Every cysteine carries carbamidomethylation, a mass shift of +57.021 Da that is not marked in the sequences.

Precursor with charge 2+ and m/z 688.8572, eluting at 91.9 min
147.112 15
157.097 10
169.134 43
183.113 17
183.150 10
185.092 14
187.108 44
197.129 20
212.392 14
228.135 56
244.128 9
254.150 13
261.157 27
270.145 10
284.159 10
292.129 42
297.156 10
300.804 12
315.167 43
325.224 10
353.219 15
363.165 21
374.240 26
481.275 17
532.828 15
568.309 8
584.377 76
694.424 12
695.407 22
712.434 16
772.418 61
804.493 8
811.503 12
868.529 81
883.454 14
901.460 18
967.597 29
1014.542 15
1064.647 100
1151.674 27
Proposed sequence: SGFALEPSVENVK
Confidence: 0.85
Formula: C61H97N15O21
Monoisotopic mass: 1375.6983 Da
Mass error: +1.1 ppm
Cleavages seen: 5 of 12
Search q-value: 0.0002
Order not shown by the fragments: S1-F3, P7-V12
Ions assigned: 147.112 is y_1, 292.129 is b_3, 363.165 is b_4, 772.418 is y_7, 883.454 is y_8-H2O, 901.460 is y_8, 1014.542 is y_9

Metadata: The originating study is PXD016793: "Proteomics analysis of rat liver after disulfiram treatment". The analysed material came from Rattus norvegicus. Sample details: strain: Sprague-Dawley; material: liver; treatment: disulfiram; dose: 100 mg/kg body weight; medium: standard diet; time: 12 weeks. Proteolytic enzyme: trypsin. The spectra come from Q Exactive, and fragmentation was by HCD.